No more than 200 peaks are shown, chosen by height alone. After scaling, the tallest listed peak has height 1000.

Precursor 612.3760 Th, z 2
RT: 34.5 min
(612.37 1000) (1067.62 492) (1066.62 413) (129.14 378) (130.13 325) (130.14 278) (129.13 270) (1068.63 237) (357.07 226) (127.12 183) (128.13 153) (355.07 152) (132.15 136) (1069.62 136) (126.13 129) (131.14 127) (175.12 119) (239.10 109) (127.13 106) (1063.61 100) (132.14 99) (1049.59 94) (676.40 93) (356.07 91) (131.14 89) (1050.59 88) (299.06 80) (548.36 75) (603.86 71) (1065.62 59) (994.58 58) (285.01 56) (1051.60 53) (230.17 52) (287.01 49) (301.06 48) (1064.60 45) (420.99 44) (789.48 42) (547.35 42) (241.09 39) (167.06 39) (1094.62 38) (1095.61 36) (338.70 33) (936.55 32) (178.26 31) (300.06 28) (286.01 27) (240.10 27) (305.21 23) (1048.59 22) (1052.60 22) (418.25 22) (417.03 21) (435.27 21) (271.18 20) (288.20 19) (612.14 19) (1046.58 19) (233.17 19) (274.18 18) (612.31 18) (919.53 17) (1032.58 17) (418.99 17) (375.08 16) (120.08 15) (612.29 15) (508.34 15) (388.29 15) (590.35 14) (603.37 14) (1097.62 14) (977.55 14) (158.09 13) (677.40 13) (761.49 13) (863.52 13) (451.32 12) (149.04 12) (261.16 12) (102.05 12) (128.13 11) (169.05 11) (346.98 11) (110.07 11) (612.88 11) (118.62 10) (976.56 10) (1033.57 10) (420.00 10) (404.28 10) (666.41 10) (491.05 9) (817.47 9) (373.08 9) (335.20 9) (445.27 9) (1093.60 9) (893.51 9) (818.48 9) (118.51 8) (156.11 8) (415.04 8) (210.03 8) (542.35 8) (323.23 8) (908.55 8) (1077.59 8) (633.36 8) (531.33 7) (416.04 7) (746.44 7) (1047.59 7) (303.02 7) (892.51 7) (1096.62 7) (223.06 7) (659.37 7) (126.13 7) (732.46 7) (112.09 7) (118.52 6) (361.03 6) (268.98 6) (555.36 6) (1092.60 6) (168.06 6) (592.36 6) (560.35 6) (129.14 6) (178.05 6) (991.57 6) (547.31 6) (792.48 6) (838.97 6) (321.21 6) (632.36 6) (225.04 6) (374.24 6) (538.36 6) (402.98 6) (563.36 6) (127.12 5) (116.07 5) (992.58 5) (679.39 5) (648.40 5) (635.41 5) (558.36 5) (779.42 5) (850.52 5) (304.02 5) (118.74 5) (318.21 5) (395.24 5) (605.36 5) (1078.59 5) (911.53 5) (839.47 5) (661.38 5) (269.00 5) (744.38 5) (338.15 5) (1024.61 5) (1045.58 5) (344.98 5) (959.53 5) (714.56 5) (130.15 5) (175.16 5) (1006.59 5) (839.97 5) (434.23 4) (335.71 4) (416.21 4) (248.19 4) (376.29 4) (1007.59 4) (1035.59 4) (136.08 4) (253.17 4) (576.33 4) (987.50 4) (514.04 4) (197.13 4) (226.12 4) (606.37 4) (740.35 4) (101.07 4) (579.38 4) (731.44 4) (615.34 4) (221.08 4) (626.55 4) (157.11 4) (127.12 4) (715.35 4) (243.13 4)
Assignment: NK[+304.2071]EIFLR
Reliability: firm
Modified residues: a TMTpro tag on K2
Formula: C50[13C]7H95N13[15N]2O14
Theoretical neutral mass: 1222.7358 Da
Explained intensity: 51%
Bonds covered: 6 of 6
Neutral mass: 1222.737 Da
Peak assignments:
ion	m/z
immonium E	102.05
immonium R-NH3	112.09
immonium F	120.08
reporter	126.13
reporter	126.13
reporter	127.12
reporter	127.12
reporter	127.13
reporter	128.13
reporter	128.13
reporter	129.13
reporter	129.14
reporter	129.14
reporter	130.13
reporter	130.14
reporter	130.15
reporter	131.14
reporter	131.14
reporter	132.14
reporter	132.15
y1-H2O	157.11
y1-NH3	158.09
y1	175.12
y2-NH3	271.18
y2	288.20
intact tag	305.21
b4^2	395.24
y3-NH3	418.25
y3	435.27
y4-NH3	531.33
b2	547.35
y4	548.36
y6^2	555.36
parent-H2O^2	603.37
parent-NH3^2	603.86
parent^2	612.37
parent^2+i	612.88
a3	648.40
b3-NH3	659.37
b3	676.40
b3+i	677.40
a4	761.49
b4	789.48
a5	908.55
b5-NH3	919.53
b5	936.55

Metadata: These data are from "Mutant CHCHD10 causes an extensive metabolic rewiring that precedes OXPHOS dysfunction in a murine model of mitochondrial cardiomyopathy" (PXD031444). Origin (species): Mus musculus. Sample details: material: heart. Protease: trypsin. The instrument in this experiment was Orbitrap Fusion Lumos; ions were fragmented by HCD.